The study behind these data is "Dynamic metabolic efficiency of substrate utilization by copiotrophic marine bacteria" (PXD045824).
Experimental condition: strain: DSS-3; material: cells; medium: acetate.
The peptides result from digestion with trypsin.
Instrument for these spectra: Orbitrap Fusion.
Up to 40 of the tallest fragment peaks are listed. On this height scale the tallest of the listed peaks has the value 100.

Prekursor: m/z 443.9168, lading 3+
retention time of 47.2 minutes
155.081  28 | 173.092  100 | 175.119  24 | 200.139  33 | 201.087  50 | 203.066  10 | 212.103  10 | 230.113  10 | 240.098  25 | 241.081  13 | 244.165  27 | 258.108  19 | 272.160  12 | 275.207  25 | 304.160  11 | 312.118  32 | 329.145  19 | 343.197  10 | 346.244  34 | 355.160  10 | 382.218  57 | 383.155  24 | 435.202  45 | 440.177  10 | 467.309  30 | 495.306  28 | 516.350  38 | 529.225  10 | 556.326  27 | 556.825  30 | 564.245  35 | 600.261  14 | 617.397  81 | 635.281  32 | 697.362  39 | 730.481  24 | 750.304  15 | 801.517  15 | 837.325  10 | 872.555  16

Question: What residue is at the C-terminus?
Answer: Lysine (K)

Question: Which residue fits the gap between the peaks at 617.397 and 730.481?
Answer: The interval measures 113.084 and matches leucine or isoleucine (L/I), residue mass 113.084.

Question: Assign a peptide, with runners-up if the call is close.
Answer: AEQEAAITAVAKK
Assignment confidence: 0.99

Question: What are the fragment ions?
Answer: 173.092 is a2; 617.397 is y6; 201.087 is b2; 516.350 is y5; 346.244 is y3; 200.139 is AK internal; 312.118 is b3-NH3; 556.825 is y11-H2O++ isotope; 556.326 is y11-H2O++; 240.098 is EQ-H2O internal; 275.207 is y2; 730.481 is y7; 329.145 is b3; 258.108 is EQ internal; 872.555 is y9; 801.517 is y8; 600.261 is b6; 272.160 is TAV internal; 343.197 is TAVA internal; 440.177 is b4-H2O; 529.225 is b5; 230.113 is EQ-CO internal
Looks chimeric with: RPAGISDAEMER, 3+, precursor 444.55. Ions: 175.119 is y1; 304.160 is y2; 382.218 is b4; 435.202 is y3; 495.306 is b5; 564.245 is y4; 635.281 is y5; 697.362 is b7; 750.304 is y6